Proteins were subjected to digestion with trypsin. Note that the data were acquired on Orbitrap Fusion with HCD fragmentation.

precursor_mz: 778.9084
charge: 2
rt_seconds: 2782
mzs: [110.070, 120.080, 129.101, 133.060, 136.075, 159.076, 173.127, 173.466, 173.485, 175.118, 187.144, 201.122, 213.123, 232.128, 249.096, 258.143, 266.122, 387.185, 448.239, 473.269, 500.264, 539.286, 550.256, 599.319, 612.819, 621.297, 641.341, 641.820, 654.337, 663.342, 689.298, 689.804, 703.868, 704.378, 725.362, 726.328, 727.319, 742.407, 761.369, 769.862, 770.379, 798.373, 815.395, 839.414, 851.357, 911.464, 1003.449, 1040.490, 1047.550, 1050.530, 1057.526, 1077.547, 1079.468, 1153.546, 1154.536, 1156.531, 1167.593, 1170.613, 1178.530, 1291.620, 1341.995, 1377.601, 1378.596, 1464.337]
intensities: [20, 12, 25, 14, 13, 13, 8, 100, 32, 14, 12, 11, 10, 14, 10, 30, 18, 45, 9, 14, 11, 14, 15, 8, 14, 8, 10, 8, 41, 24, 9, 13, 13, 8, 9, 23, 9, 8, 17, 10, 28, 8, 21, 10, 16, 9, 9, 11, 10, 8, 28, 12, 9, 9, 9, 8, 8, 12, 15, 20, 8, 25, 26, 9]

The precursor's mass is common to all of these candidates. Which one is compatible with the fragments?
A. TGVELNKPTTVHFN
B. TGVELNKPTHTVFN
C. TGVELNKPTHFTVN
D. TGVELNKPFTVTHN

C, sequence TGVELNKPTHFTVN.

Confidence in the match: 99%
Marked peaks: 110.070 [imm. H]; 120.080 [imm. F]; 133.060 [y1]; 159.076 [b2]; 232.128 [y2]; 258.143 [b3]; 387.185 [b4]; 500.264 [b5]; 539.286 [b10++]; 612.819 [b11++]; 641.820 [y11-NH3++]; 654.337 [b12-H2O++]; 663.342 [b12++]; 703.868 [b13-H2O++]; 742.407 [b7]; 770.379 [parent-NH3++]; 798.373 [y7-NH3]; 815.395 [y7]; 1057.526 [y9]; 1077.547 [b10]; 1170.613 [y10]